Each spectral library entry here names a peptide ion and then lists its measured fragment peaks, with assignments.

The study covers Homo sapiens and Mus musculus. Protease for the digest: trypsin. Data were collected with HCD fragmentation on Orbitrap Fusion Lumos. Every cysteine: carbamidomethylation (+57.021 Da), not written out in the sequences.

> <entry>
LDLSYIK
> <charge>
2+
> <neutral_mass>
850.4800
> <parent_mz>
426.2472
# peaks
738.403 999 <y6>
623.376 689 <y5>
510.293 364 <y4>
201.124 350 <a2>
229.119 294 <b2>
260.197 263 <y2>
461.204 246
183.113 225
346.177 207 <int. LSY-H2O>
423.261 157 <y3>
364.187 139 <int. LSY>
147.113 136 <y1>
316.151 127 <int. DLS>
298.140 121 <int. DLS-H2O>
479.214 96 <int. DLSY>
720.393 87 <y6-H2O>
251.103 76 <int. SY>
249.160 58 <int. YI-CO>
157.134 47
223.108 47 <int. SY-CO>
449.276 47
592.298 39 <b5>
605.366 38 <y5-H2O>
756.440 36
755.938 35
242.187 32 <y2-H2O>
477.271 30 <int. LSYI>
451.219 29
564.303 25 <a5>
284.161 25
433.209 25
416.182 23
721.386 22
411.224 21 <b4-H2O>
536.646 21
277.155 21 <int. YI>
536.981 19
574.287 16 <b5-H2O>
443.193 15
342.203 13 <b3>
727.930 12
319.166 11
546.292 11
727.428 11
Probability: 99%

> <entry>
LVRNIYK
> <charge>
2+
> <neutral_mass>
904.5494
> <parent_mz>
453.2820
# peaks
596.389 999 <b5>
545.341 977
629.866 928
210.026 875
759.452 826 <b6>
147.113 768 <y1>
621.353 582
792.357 526
284.701 474
568.394 460 <a5>
700.375 454
658.425 434
483.305 383 <b4>
486.791 367
731.457 364 <a6>
572.316 358
432.257 348
241.998 332
565.818 310
677.329 301
421.262 281
310.177 273 <y2>
444.747 267
713.420 245
366.232 238
258.145 219
295.175 218
417.246 212
178.280 198
147.997 173
412.748 169
275.172 163
693.406 162 <y5>
631.350 161
612.841 153
185.165 151 <a2>
601.307 139
201.123 131
792.473 129 <y6>
212.041 129
672.380 128
257.161 126
786.481 125
473.247 123
200.140 123
303.215 122
518.265 118
813.459 117
350.691 115
777.416 111
240.134 109
286.662 106
388.256 105
483.914 105
695.414 100
229.119 100
420.779 98
589.342 97
557.307 97
183.113 95
148.007 91
324.863 89
304.162 89
530.331 85
Probability: 95%

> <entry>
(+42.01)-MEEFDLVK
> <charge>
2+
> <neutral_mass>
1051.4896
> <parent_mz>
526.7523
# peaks
879.446 999 <y7>
621.361 606 <y5>
750.404 495 <y6>
146.064 411 <a1>
474.293 317 <y4>
174.059 311 <b1>
503.178 259
147.113 246 <y1>
861.435 237 <y7-H2O>
246.182 232 <y2>
359.266 214 <y3>
241.082 141 <int. EE-H2O>
259.093 131 <int. EE>
303.101 102 <b2>
376.188 101 <int. FDL>
521.188 101 <int. EEFD>
634.272 98
709.847 92
628.314 86
263.103 85 <int. FD>
432.144 79 <b3>
311.185 79 <y5²⁺>
616.262 79
392.146 71 <int. EFD>
207.113 68
178.275 64
732.392 58 <y6-H2O>
505.230 58 <int. EFDL>
213.087 56
606.278 48
793.367 48
195.077 48
485.168 44
231.098 43 <int. EE-CO>
388.151 39
374.135 38 <int. EFD-H2O>
588.267 35
733.341 35
843.424 35
732.445 33
732.772 33
457.173 33
678.341 32
604.299 31
464.930 31
487.217 31
229.119 30 <int. DL>
475.255 29 <int. FDLV>
431.222 28 <y7-H2O²⁺>
538.258 28
482.742 28
547.264 26
964.476 26
693.314 26
579.213 26 <b4>
537.756 25
477.235 24
694.241 24 <b5>
482.241 22
515.277 22
732.103 21
459.224 21
228.171 21 <y2-H2O>
261.091 19
Probability: 99%

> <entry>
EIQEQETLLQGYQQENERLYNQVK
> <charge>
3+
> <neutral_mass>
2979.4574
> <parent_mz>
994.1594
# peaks
1005.505 999 <y16²⁺>
884.934 957 <y14²⁺>
215.139 698 <a2>
948.963 691 <y15²⁺>
1112.570 665 <y18²⁺>
353.182 648 <b3-H2O>
258.109 617 <int. QE>
1177.092 507 <y19²⁺>
940.452 429 <y15-NH3²⁺>
1062.047 401 <y17²⁺>
197.129 365
1305.642 364 <y21²⁺>
1241.122 327 <y20²⁺>
1768.858 313 <y14>
371.193 292 <b3>
1232.612 286 <y20-NH3²⁺>
241.082 265
1297.136 246 <y21-NH3²⁺>
369.141 237
482.225 235 <b4-H2O>
225.123 221 <b2-H2O>
1168.585 218 <y19-NH3²⁺>
1420.714 211 <y11>
240.098 195 <int. QE-H2O>
386.167 191 <int. QEQ>
907.447 185
242.150 184 <int. IQ>
488.283 182 <y4>
581.220 167
1361.163 162 <y22-NH3²⁺>
739.327 153 <b6-H2O>
1548.772 148 <y12>
178.281 148
1163.616 143 <y9>
856.423 139 <y13²⁺>
1896.919 137 <y15>
1523.691 136
774.892 135 <y12²⁺>
939.958 130 <y15-H2O²⁺>
148.001 128
1292.659 127 <y10>
243.134 126 <b2>
1296.634 122 <y21-H2O²⁺>
822.363 121
920.531 117 <y7>
368.157 116 <int. QEQ-H2O>
246.181 115 <y2>
1403.685 113 <y11-NH3>
840.375 111 <b7-H2O>
876.421 109 <y14-NH3²⁺>
1369.671 108 <y22²⁺>
1288.120 108
341.146 106
230.114 106 <int. QE-CO>
651.346 105 <y5>
694.306 104
996.995 102 <y16-NH3²⁺>
498.185 99
583.273 98
500.236 96 <b4>
953.460 93 <b8-H2O>
610.283 92 <b5-H2O>
1751.829 91 <y14-NH3>
1531.749 89 <y12-NH3>
Probability: 99%

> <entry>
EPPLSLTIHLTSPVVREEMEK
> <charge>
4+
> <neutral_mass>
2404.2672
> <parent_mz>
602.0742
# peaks
727.399 999 <y19³⁺ iso1>
657.020 654 <y17³⁺>
727.065 643 <y19³⁺>
545.802 574 <y19⁴⁺ iso1>
209.092 517 <b2-H2O>
181.097 441
545.551 422 <y19⁴⁺>
183.149 382
777.902 376 <y13²⁺>
815.474 372
159.092 345
447.757 319
985.025 314 <y17²⁺>
709.372 271 <y12²⁺>
855.926 260
894.504 253
694.714 245 <y18³⁺>
897.445 226
890.509 205
777.426 205
696.405 188
721.403 187
884.964 185 <y15²⁺>
619.836 184
906.449 173
797.452 171
652.831 170 <y11²⁺>
518.937 164 <y13³⁺>
1101.605 155
628.009 155 <y16³⁺>
199.108 137 <a2>
746.938 134
211.144 132
746.436 131
834.443 128 <y14²⁺>
992.477 124
147.113 120 <y1>
791.406 116
721.062 116
298.177 114 <int. PLS>
306.145 112 <b3-H2O>
178.275 112
590.314 108 <y15³⁺>
570.065 107
570.954 107
583.320 105
802.978 104
1304.651 97 <y11>
570.315 93
244.166 92
527.940 91
468.294 88
914.541 87
651.350 86
388.689 85
285.087 85
310.170 82
959.451 82
1116.573 82 <y9>
494.764 79
604.971 79
200.103 79
669.370 78
457.775 78
Probability: 99%